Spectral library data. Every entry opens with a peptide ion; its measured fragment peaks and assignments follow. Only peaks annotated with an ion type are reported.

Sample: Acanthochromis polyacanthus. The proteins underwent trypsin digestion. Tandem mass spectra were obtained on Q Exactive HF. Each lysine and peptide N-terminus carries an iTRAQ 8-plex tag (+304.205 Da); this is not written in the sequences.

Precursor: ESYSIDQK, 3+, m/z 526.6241
101.0713 [11] imm Q; 102.0553 [18] imm E; 136.0757 [80] imm Y; 305.2097 [30] tag ion; 316.1501 [3] SID internal;
406.2552 [4] a1; 434.2522 [33] b1; 451.3156 [100] y1; 493.2887 [4] a2; 503.2736 [12] b2-H2O;
521.2853 [23] b2; 561.3632 [5] y2-H2O; 562.3486 [19] y2-NH3; 579.3771 [9] y2; 656.3545 [7] a3;
666.3358 [7] b3-H2O; 684.3498 [13] b3; 694.4018 [16] y3; 743.3858 [5] a4; 753.3693 [26] b4-H2O;
771.3791 [23] b4; 999.4932 [3] b6
Assignment confidence: very strong, 99%

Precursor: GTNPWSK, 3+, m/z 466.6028
159.0912 [14] imm W; 305.2092 [11] tag ion; 362.2308 [16] b1; 411.2463 [2] y4 2+; 435.2868 [2] a2;
445.2682 [13] b2-H2O; 451.3152 [31] y1; 463.2785 [10] b2; 520.3364 [3] y2-H2O; 538.3475 [66] y2;
549.3261 [7] a3; 559.3099 [7] b3-H2O; 560.3002 [3] b3-NH3; 577.3218 [100] b3; 674.3765 [3] b4;
724.4269 [9] y3; 821.4792 [2] y4
Assignment confidence: very strong, 99%

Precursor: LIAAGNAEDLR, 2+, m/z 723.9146
112.0870 [4] imm R-NH3; 158.0920 [5] y1-NH3; 175.1189 [27] y1; 183.0759 [4] AE-H2O internal; 201.0880 [2] AE internal;
243.1085 [2] AGN internal; 271.1752 [6] y2-NH3; 288.2025 [100] y2; 305.2097 [18] tag ion; 315.1308 [1] NAE internal;
390.2996 [10] a1; 403.2288 [5] y3; 418.2939 [60] b1; 503.3811 [2] a2; 531.3785 [18] b2;
602.4100 [7] b3; 673.4543 [4] b4; 774.3684 [7] y7; 845.3991 [7] y8; 916.4474 [22] y9;
1029.5322 [27] y10; 1141.6172 [2] b9-H2O; 1159.6296 [6] b9
Assignment confidence: very strong, 99%

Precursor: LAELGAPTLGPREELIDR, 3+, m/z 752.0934
102.0554 [9] imm E; 112.0873 [6] imm R-NH3; 158.0929 [5] y1-NH3; 175.1192 [100] y1; 273.1205 [7] y2-NH3;
305.2108 [31] tag ion; 390.3004 [7] a1; 418.2948 [49] b1; 489.3339 [12] b2; 516.3168 [7] y4;
618.3782 [15] b3; 645.3558 [5] y5; 762.4083 [6] y14 2+; 788.4745 [8] b5; 818.9583 [3] y15 2+;
859.5252 [9] b6; 918.9956 [13] y17 2+; 1067.5475 [7] y9-NH3; 1378.7275 [8] y12-NH3
Assignment confidence: very strong, 99%